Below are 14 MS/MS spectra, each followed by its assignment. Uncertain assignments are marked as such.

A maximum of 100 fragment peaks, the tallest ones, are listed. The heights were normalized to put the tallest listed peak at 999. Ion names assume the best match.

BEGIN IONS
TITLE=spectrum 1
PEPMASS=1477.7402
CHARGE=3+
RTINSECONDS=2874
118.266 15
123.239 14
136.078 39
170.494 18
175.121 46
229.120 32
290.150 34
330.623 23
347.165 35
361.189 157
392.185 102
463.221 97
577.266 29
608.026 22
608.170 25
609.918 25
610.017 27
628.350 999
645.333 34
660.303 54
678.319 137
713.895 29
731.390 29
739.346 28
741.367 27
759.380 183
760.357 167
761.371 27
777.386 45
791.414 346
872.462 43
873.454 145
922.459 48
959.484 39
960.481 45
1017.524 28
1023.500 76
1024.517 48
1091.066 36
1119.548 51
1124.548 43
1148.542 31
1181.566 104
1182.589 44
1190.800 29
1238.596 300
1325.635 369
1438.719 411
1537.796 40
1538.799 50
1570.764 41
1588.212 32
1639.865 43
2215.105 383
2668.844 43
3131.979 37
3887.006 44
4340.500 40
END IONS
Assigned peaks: 175.121 y1 +R, 290.150 y2 +D, 678.319 y5 +QYP, 1238.596 y10, 1325.635 y11 +S, 1438.719 y12 +L, 1537.796 y13 +V, 660.303 y5-H2O, 959.484 b17-H2O²⁺, 136.078 imm(Y), 1538.799 y13+i
Best hit: (ac)-KEGMLHYKAGTSYLGKEHWKTC(cam)FVVLSNGILYQYPDR
Certainty: toss-up

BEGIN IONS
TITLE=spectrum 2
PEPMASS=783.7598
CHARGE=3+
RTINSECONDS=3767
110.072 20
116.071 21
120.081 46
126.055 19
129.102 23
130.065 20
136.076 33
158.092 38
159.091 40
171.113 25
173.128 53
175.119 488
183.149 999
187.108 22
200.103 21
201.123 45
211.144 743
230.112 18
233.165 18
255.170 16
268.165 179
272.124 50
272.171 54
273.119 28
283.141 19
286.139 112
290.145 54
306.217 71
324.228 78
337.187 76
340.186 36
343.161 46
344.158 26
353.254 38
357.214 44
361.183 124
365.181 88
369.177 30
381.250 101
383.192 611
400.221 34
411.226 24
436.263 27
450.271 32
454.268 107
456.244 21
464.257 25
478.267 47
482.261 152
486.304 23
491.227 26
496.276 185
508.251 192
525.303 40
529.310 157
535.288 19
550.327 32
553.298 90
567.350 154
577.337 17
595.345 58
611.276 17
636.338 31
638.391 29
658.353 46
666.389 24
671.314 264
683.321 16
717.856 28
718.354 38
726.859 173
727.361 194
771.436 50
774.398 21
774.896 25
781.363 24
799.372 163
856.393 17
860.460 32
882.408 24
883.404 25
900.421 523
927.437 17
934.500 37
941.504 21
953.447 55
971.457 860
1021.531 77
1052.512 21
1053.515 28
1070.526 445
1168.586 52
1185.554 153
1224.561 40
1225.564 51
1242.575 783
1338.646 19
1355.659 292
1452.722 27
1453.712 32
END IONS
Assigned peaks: 175.119 y1 +R, 290.145 y2 +D, 361.183 y3 +A, 508.251 y4 +F, 671.314 y5 +Y, 799.372 y6 +Q, 900.421 y7 +T, 971.457 y8 +A, 1070.526 y9 +V, 1185.554 y10 +D, 1242.575 y11 +G, 1355.659 y12 +I, 1452.722 y13 +P, 726.859 y13²⁺, 158.092 y1-NH3, 273.119 y2-NH3, 344.158 y3-NH3, 491.227 y4-NH3, 781.363 y6-H2O, 882.408 y7-H2O, 953.447 y8-H2O, 1052.512 y9-H2O, 1224.561 y11-H2O, 717.856 y13-H2O²⁺, 774.398 y14-H2O²⁺, 120.081 b3-H2O²⁺, 638.391 b7-NH3, 171.113 internal-IG, 173.128 internal-LS-CO, 183.149 internal-LP-CO, 201.123 internal-LS, 211.144 internal-LP, 230.112 internal-TQ, 268.165 internal-PIG, 272.124 internal-GDV, 286.139 internal-IGD, 324.228 internal-LPI, 343.161 internal-GDVA, 381.250 internal-LPIG, 383.192 internal-PIGD, 400.221 internal-VATQ, 482.261 internal-PIGDV, 553.298 internal-PIGDVA, 136.076 imm(Y), 718.354 y13-H2O²⁺+i, 727.361 y13²⁺+i, 774.896 y14-H2O²⁺+i, 883.404 y7-H2O+i, 1053.515 y9-H2O+i, 1225.564 y11-H2O+i
Best hit: GAKVVLSKLPIGDVATQYFADR picked at isotope +1
Certainty: very likely
Modifications: none
Elemental formula: C107H174N28O31
Residues whose order the peaks leave open: G1-L9

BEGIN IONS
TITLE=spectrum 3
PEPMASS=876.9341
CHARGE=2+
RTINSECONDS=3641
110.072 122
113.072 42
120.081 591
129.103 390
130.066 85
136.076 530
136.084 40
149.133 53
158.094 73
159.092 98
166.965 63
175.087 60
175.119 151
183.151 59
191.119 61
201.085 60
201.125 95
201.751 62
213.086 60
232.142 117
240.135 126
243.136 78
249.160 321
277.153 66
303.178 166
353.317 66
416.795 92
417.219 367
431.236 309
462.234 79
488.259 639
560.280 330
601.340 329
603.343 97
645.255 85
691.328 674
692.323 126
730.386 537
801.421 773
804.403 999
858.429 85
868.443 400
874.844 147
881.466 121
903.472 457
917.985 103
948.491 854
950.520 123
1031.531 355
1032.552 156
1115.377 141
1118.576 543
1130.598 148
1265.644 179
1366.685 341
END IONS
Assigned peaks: 175.119 y1 +R, 303.178 y2 +Q, 431.236 y3 +Q, 560.280 y4 +E, 691.328 y5 +M, 804.403 y6 +L, 903.472 y7 +V, 1031.531 y8 +Q, 1118.576 y9 +S, 1265.644 y10 +F, 1366.685 y11 +T, 158.094 y1-NH3, 240.135 b3-H2O, 201.125 internal-SL, 243.136 internal-LE, 462.234 internal-FSQV, 120.081 imm(F)
Best hit: GSLETFSQVLMEQQR
Certainty: near certain
Modifications: none
Elemental formula: C74H121N21O26S
Precursor error: +1.4 ppm
Residues whose order the peaks leave open: G1-E4

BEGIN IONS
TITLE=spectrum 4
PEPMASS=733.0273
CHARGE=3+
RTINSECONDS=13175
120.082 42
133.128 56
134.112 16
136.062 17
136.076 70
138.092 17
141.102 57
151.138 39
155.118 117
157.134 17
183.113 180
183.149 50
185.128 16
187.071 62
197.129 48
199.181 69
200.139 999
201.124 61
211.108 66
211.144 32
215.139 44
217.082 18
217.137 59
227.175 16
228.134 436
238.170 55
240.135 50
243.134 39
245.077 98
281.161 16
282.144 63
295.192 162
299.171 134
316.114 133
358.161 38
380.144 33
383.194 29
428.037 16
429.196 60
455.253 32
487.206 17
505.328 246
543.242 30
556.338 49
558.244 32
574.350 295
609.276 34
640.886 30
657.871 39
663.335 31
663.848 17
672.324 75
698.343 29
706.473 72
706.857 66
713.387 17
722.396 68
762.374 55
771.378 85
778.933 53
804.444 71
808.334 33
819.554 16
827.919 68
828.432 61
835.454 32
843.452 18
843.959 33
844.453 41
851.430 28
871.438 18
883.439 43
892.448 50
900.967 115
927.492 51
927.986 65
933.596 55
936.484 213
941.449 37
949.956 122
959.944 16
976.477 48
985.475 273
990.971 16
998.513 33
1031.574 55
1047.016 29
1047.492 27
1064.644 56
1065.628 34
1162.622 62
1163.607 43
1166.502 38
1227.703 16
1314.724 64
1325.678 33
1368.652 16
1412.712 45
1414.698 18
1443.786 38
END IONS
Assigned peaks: 1031.574 y10, 1162.622 y11 +M, 1325.678 y12 +Y, 1412.712 y13 +S, 706.857 y13²⁺, 771.378 y14²⁺ +E, 827.919 y15²⁺ +I, 892.448 y16²⁺ +E, 949.956 y17²⁺ +D, 985.475 y18²⁺ +A, 228.134 b2 +NL, 299.171 b3 +A, 543.242 b5 +DE, 1166.502 b10, 698.343 y13-NH3²⁺, 762.374 y14-H2O²⁺, 883.439 y16-H2O²⁺, 941.449 y17-NH3²⁺, 976.477 y18-H2O²⁺, 211.108 b2-NH3, 281.161 b3-H2O, 282.144 b3-NH3, 200.139 a2, 157.134 internal-LA-CO, 183.149 internal-PL-CO, 185.128 internal-LA, 187.071 internal-AD, 211.144 internal-PL, 215.139 internal-EI-CO, 217.082 internal-ES, 243.134 internal-EI, 245.077 internal-DE, 316.114 internal-ADE, 358.161 internal-DEI, 380.144 internal-ESY, 429.196 internal-LADE, 487.206 internal-DEIE, 136.076 imm(Y)
Best hit: NLADEIESYMN(deam)LKSPLGSKS
Certainty: very likely
Modifications: deamidation on N11
Elemental formula: C94H153N23O35S
Precursor error: -0.9 ppm
Residues whose order the peaks leave open: N1-L2, N11-S20

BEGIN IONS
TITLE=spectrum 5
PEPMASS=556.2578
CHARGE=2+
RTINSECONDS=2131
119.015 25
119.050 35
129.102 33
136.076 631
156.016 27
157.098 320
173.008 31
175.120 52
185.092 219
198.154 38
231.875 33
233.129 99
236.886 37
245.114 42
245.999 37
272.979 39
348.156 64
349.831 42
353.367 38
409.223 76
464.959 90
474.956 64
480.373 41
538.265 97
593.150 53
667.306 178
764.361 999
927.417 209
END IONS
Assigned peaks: 175.120 y1 +R, 409.223 y3 +YA, 538.265 y4 +E, 667.306 y5 +E, 764.361 y6 +P, 927.417 y7 +Y, 185.092 b2 +SP, 348.156 b3 +Y, 157.098 a2, 136.076 imm(Y)
Best hit: SPYPEEYAR
Certainty: near certain
Modifications: none
Elemental formula: C50H70N12O17
Precursor error: +2.6 ppm
Residues whose order the peaks leave open: S1-P2, Y7-A8

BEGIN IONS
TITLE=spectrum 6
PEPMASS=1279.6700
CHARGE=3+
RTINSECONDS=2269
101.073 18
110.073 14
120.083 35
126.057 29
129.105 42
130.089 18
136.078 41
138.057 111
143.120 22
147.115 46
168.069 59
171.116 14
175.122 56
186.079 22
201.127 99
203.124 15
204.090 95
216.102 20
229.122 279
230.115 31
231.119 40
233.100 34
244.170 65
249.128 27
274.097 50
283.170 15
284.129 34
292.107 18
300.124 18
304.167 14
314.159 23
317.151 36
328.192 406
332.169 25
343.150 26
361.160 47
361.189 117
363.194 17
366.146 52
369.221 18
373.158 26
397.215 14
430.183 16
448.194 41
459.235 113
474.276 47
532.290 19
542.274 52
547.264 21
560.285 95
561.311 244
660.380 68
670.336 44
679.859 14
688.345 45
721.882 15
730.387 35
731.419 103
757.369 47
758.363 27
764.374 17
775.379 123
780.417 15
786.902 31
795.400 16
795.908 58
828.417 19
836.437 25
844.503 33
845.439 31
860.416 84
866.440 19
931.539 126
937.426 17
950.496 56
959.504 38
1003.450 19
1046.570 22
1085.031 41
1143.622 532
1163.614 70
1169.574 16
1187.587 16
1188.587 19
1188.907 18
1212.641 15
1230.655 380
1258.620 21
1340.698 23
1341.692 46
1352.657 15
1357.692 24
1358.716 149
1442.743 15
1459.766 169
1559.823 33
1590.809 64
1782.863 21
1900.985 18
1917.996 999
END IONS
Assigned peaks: 175.122 y1 +R, 304.167 y2 +E, 361.189 y3 +G, 474.276 y4 +L, 561.311 y5 +S, 660.380 y6 +V, 731.419 y7 +A, 844.503 y8 +L, 931.539 y9 +S, 1046.570 y10 +D, 1143.622 y11 +P, 1230.655 y12 +S, 1358.716 y13 +Q, 679.859 y13²⁺, 1459.766 y14 +T, 730.387 y14²⁺, 1590.809 y15 +M, 795.908 y15²⁺, 845.439 y16²⁺ +V, 1917.996 y18 +DI, 959.504 y18²⁺, 1212.641 y12-H2O, 1340.698 y13-H2O, 1341.692 y13-NH3, 1442.743 y14-NH3, 786.902 y15-H2O²⁺, 836.437 y16-H2O²⁺, 950.496 y18-H2O²⁺, 143.120 internal-AV-CO, 171.116 internal-AV, 201.127 internal-IS, 203.124 internal-VM-CO, 216.102 internal-QS, 229.122 internal-DI, 231.119 internal-VM, 233.100 internal-MT, 300.124 internal-SPD, 314.159 internal-VMT-H2O, 317.151 internal-TQS, 328.192 internal-DIV, 332.169 internal-VMT, 343.150 internal-MTQ-H2O, 361.160 internal-MTQ, 448.194 internal-MTQS, 459.235 internal-DIVM, 101.073 imm(Q), 120.083 imm(F), 136.078 imm(Y)
Best hit: (ac)-QTQVFISLLLWISGAYGDIVMTQSPDSLAVSLGER
Certainty: very likely
Modifications: acetylation on the N-terminus
Elemental formula: C173H274N42O54S
Precursor error: +4.6 ppm
Residues whose order the peaks leave open: Q1-G17, D18-I19

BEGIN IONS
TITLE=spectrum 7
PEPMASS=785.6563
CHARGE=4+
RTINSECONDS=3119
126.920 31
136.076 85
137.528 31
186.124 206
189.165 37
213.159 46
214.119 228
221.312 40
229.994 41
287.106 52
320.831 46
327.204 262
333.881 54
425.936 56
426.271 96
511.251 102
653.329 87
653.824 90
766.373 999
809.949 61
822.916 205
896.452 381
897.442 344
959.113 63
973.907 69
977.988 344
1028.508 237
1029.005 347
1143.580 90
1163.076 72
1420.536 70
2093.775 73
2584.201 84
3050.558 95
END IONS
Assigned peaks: 653.329 y12²⁺, 766.373 y14²⁺ +PE, 822.916 y15²⁺ +L, 896.452 y16²⁺ +F, 977.988 y17²⁺ +Y, 1028.508 y18²⁺ +T, 214.119 b2 +NV, 327.204 b3 +L, 426.271 b4 +V, 1163.076 y21-NH3²⁺, 2584.201 y24-NH3, 186.124 a2, 136.076 imm(Y), 1029.005 y18²⁺+i
Best hit: NVLVIGTTGTQTYFLPEGELPLC(cam)SRMVSG
Certainty: very likely
Modifications: carbamidomethylation on C23
Elemental formula: C138H223N35O44S2
Precursor error: +7.4 ppm
Residues whose order the peaks leave open: N1-V2, I5-Q11, P16-E17, G18-G29

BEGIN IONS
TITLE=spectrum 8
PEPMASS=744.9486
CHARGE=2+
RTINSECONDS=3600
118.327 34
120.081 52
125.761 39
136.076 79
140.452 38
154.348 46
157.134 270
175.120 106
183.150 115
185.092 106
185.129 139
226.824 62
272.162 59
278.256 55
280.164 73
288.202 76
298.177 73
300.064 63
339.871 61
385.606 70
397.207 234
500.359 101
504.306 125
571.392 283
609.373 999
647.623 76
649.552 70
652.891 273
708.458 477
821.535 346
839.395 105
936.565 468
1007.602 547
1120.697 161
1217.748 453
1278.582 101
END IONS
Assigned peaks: 175.120 y1 +R, 288.202 y2 +L, 500.359 y4 +LV, 571.392 y5 +A, 708.458 y6 +H, 821.535 y7 +L, 936.565 y8 +D, 1007.602 y9 +A, 504.306 y9²⁺, 1120.697 y10 +L, 1217.748 y11 +P, 609.373 y11²⁺, 652.891 y12²⁺ +S, 185.129 b2 +AL, 272.162 b3 +S, 157.134 a2, 185.092 internal-SP, 280.164 internal-LSP-H2O, 298.177 internal-LSP, 397.207 internal-PLAD
Best hit: ALSPLADLHALVLR
Certainty: near certain
Modifications: none
Elemental formula: C68H117N19O18
Precursor error: +0.2 ppm
Residues whose order the peaks leave open: A1-L2, L11-V12

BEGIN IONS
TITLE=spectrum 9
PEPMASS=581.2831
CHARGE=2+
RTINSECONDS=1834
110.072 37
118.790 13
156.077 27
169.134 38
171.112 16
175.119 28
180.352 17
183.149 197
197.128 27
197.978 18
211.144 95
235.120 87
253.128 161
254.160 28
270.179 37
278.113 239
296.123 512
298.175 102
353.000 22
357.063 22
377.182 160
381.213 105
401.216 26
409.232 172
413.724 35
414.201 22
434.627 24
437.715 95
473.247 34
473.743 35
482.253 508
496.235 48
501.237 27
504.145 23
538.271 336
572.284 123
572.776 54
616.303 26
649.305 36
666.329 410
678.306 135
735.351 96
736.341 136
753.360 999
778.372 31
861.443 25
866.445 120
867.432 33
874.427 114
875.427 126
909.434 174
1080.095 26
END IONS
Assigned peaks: 156.077 y1 +H, 253.128 y2 +P, 409.232 y3 +R, 538.271 y4 +E, 666.329 y5 +Q, 753.360 y6 +S, 377.182 y6²⁺, 866.445 y7 +L, 482.253 y8²⁺ +P, 296.123 b3 +(pyro)-QSP, 496.235 b5 +LS, 909.434 b8 +QER, 235.120 y2-H2O, 649.305 y5-NH3, 735.351 y6-H2O, 736.341 y6-NH3, 473.247 y8-H2O²⁺, 473.743 y8-NH3²⁺, 278.113 b3-H2O, 572.284 p-H2O²⁺, 572.776 p-NH3²⁺, 183.149 internal-PL-CO, 211.144 internal-PL, 254.160 internal-RP, 298.175 internal-SPL, 501.237 internal-SQER, 110.072 imm(H)
Best hit: (pyro)-QSPLSQERPH
Certainty: near certain
Modifications: cyclisation to pyroglutamate on the N-terminus
Elemental formula: C49H76N16O17
Precursor error: -5.0 ppm
Residues whose order the peaks leave open: Q1-S2

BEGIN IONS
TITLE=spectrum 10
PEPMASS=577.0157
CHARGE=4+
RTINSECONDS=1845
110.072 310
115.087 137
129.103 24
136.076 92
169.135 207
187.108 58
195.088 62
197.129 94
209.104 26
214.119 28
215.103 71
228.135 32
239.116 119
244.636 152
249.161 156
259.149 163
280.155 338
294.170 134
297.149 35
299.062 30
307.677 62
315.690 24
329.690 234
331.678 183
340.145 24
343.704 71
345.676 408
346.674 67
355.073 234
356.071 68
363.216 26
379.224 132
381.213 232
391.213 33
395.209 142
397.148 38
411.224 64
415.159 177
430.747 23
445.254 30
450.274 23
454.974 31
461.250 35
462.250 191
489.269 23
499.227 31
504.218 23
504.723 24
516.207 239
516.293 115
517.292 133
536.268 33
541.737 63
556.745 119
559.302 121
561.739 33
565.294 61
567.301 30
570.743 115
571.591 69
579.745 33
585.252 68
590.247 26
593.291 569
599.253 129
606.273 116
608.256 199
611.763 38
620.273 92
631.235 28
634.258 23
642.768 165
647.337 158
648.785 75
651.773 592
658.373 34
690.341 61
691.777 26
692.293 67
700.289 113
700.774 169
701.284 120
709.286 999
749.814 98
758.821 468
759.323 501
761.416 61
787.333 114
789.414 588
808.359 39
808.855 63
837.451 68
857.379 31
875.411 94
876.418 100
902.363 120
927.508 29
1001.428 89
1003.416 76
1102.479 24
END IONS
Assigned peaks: 415.159 y4, 516.207 y5 +T, 631.235 y6 +D, 579.745 y10²⁺, 608.256 y11²⁺ +G, 651.773 y12²⁺ +S, 709.286 y13²⁺ +D, 758.821 y14²⁺ +V, 808.359 y15²⁺ +V, 571.591 y16³⁺ +P, 391.213 b4, 462.250 b5 +A, 593.291 b6 +M, 297.149 b6²⁺, 690.341 b7 +P, 345.676 b7²⁺, 789.414 b8 +V, 395.209 b8²⁺, 397.148 y4-H2O, 570.743 y10-H2O²⁺, 599.253 y11-H2O²⁺, 642.768 y12-H2O²⁺, 700.774 y13-NH3²⁺, 749.814 y14-H2O²⁺, 363.216 a4, 565.294 a6, 761.416 a8, 169.135 internal-PV-CO, 187.108 internal-VD-CO, 195.088 internal-HG, 197.129 internal-PV, 209.104 internal-HA, 215.103 internal-VD, 239.116 internal-TH, 340.145 internal-HAM, 411.224 internal-PVVD, 536.268 internal-PVHAM, 110.072 imm(H), 759.323 y14²⁺+i, 808.855 y15²⁺+i
Best hit: GPVHAMPVVDSGNRQEDTHGSD
Certainty: near certain
Modifications: none
Elemental formula: C93H145N31O36S
Precursor error: +6.4 ppm
Residues whose order the peaks leave open: G1-H4, N13-E16, H19-D22

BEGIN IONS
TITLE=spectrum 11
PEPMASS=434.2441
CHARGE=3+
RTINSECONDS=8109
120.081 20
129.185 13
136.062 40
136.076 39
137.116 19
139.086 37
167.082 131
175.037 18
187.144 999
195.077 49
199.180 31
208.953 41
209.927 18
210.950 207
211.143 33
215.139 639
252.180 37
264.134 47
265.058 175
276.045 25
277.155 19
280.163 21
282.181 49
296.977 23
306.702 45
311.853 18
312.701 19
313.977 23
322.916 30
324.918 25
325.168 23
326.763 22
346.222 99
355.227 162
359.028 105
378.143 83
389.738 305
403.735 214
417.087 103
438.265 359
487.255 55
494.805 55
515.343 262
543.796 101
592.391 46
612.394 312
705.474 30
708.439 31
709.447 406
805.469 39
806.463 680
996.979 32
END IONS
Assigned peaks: no assignments
Best hit: none found

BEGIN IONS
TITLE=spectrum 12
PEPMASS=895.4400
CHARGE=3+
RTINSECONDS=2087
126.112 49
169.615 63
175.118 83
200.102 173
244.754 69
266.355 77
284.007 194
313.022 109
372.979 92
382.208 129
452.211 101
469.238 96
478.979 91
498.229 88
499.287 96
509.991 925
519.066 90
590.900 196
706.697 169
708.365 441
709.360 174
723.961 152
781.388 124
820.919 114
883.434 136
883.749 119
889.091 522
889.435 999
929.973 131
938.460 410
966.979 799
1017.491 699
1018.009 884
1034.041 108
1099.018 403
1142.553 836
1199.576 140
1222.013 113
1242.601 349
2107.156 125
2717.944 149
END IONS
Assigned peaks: 175.118 y1 +R, 938.460 y16²⁺, 966.979 y17²⁺ +G, 1017.491 y18²⁺ +T, 1099.018 y19²⁺ +Y, 1142.553 y20²⁺ +S, 1242.601 y22²⁺ +SI, 200.102 b2 +QA, 382.208 b4-H2O, 469.238 b5-H2O, 889.091 p-H2O³⁺, 889.435 p-NH3³⁺
Best hit: QASISYTGPTERPPNEPEETPVQR picked at isotope +1
Certainty: very likely
Modifications: none
Elemental formula: C114H179N33O42
Residues whose order the peaks leave open: Q1-A2, S3-I4, P9-Q23

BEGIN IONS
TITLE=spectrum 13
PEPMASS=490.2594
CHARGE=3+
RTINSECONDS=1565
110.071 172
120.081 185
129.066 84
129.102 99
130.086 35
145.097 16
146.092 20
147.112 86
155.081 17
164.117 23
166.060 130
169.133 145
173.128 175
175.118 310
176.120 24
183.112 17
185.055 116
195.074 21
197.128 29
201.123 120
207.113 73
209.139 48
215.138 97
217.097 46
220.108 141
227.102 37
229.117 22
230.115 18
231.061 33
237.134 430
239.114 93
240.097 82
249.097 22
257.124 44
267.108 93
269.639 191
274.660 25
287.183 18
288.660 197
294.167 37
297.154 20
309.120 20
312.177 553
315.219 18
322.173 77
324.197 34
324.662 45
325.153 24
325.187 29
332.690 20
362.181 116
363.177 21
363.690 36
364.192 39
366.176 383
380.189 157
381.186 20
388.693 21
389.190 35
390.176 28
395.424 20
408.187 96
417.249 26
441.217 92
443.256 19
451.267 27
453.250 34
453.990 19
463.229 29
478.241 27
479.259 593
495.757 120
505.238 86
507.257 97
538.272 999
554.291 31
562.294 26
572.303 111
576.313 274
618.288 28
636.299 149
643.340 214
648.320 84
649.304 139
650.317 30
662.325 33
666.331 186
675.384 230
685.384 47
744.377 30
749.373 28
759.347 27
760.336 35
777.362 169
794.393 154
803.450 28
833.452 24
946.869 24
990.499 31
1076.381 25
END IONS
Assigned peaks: 175.118 y1 +R, 312.177 y2 +H, 441.217 y3 +E, 538.272 y4 +P, 269.639 y4²⁺, 666.331 y5 +Q, 794.393 y6 +Q, 495.757 y8²⁺ +PV, 237.134 b2 +VH, 366.176 b3 +E, 479.259 b4 +L, 576.313 b5 +P, 288.660 b5²⁺, 675.384 b6 +V, 294.167 y2-H2O, 648.320 y5-H2O, 649.304 y5-NH3, 324.662 y5-H2O²⁺, 325.153 y5-NH3²⁺, 777.362 y6-NH3, 388.693 y6-H2O²⁺, 209.139 a2, 451.267 a4, 169.133 internal-PV-CO, 197.128 internal-PV, 227.102 internal-PE, 239.114 internal-HE-CO, 249.097 internal-HE-H2O, 257.124 internal-QQ, 267.108 internal-HE, 325.187 internal-PVQ, 362.181 internal-HEL-H2O, 380.189 internal-HEL, 110.071 imm(H), 176.120 y1+i
Best hit: VHELPVQQPEHR
Certainty: near certain
Modifications: none
Elemental formula: C64H101N21O19
Precursor error: -1.3 ppm
Residues whose order the peaks leave open: V1-H2

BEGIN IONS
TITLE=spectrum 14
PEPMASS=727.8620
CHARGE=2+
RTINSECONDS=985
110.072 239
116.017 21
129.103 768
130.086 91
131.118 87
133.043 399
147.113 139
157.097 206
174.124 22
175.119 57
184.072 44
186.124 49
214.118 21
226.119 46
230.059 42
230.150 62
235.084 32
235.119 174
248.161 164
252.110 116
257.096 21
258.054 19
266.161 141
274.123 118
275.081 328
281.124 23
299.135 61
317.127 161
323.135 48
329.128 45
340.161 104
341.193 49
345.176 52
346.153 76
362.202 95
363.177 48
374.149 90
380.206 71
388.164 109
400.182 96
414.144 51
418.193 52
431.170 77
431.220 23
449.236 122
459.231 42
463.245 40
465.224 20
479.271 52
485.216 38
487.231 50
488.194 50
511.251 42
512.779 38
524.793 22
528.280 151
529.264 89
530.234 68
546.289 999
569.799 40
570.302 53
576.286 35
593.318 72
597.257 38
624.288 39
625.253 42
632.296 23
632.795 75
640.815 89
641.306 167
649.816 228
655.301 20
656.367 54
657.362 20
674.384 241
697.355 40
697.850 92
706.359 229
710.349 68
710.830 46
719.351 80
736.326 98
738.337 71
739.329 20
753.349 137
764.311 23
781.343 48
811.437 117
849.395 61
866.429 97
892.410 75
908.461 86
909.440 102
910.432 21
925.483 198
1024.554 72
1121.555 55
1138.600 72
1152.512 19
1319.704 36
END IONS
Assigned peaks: 147.113 y1 +K, 248.161 y2 +T, 362.202 y3 +N, 449.236 y4 +S, 546.289 y5 +P, 674.384 y6 +K, 811.437 y7 +H, 925.483 y8 +N, 463.245 y8²⁺, 1024.554 y9 +V, 512.779 y9²⁺, 1138.600 y10 +N, 569.799 y10²⁺, 649.816 y11²⁺ +C(cam), 157.097 b1 +(carb)-I, 317.127 b2 +C(cam), 431.170 b3 +N, 530.234 b4 +V, 781.343 b6 +NH, 909.440 b7 +K, 130.086 y1-NH3, 230.150 y2-H2O, 345.176 y3-NH3, 431.220 y4-H2O, 528.280 y5-H2O, 529.264 y5-NH3, 656.367 y6-H2O, 657.362 y6-NH3, 908.461 y8-NH3, 1121.555 y10-NH3, 640.815 y11-H2O²⁺, 641.306 y11-NH3²⁺, 414.144 b3-NH3, 764.311 b6-NH3, 892.410 b7-NH3, 129.103 a1, 753.349 a6, 719.351 p-NH3²⁺, 186.124 internal-NV-CO, 214.118 internal-NV, 252.110 internal-NH, 266.161 internal-HK, 275.081 internal-C(cam)N, 281.124 internal-PSN-H2O, 299.135 internal-PSN, 374.149 internal-C(cam)NV, 380.206 internal-NHK, 400.182 internal-PSNT, 465.224 internal-NVNH, 479.271 internal-VNHK, 488.194 internal-C(cam)NVN, 110.072 imm(H), 133.043 imm(C(cam)), 570.302 y10²⁺+i
Best hit: (carb)-IC(cam)NVNHKPSNTK
Certainty: near certain
Modifications: carbamylation on the N-terminus and carbamidomethylation on C2
Elemental formula: C59H99N21O20S
Precursor error: -0.1 ppm
Residues whose order the peaks leave open: none

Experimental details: In terms of species, the sample is from Homo sapiens. Fragmentation type: HCD.